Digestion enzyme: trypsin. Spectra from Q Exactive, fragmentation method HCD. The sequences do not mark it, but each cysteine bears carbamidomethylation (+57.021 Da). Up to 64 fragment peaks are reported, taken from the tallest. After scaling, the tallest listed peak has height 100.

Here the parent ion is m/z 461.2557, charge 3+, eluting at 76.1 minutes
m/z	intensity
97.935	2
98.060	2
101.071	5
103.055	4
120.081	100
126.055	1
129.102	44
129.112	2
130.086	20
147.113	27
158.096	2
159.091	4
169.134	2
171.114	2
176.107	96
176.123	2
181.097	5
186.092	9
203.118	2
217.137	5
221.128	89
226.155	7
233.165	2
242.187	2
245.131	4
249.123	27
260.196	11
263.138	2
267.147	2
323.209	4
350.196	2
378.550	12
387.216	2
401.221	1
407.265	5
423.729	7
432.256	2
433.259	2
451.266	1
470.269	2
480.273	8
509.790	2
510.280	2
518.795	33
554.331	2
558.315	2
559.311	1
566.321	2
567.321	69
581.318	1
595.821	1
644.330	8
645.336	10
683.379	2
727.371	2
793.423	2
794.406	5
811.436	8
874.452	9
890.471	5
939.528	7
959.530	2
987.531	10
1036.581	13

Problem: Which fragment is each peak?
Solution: 147.113 -> y1, 260.196 -> y2, 407.265 -> y3, 554.331 -> y4, 683.379 -> y5, 811.436 -> y6, 939.528 -> y7, 470.269 -> y7 2+, 1036.581 -> y8, 518.795 -> y8 2+, 567.321 -> y9 2+, 378.550 -> y9 3+, 249.123 -> b2, 350.196 -> b6 2+, 129.102 -> y1-H2O, 130.086 -> y1-NH3, 242.187 -> y2-H2O, 793.423 -> y6-H2O, 794.406 -> y6-NH3, 509.790 -> y8-H2O 2+, 510.280 -> y8-NH3 2+, 558.315 -> y9-H2O 2+, 221.128 -> a2, 226.155 -> PK internal, 323.209 -> PPK internal, 451.266 -> PPKQ internal, 727.371 -> PPKQEF internal, 101.071 -> Imm-Q, 120.081 -> Imm-F

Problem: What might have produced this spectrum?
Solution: FTPPKQEFFLK (prob. 99%)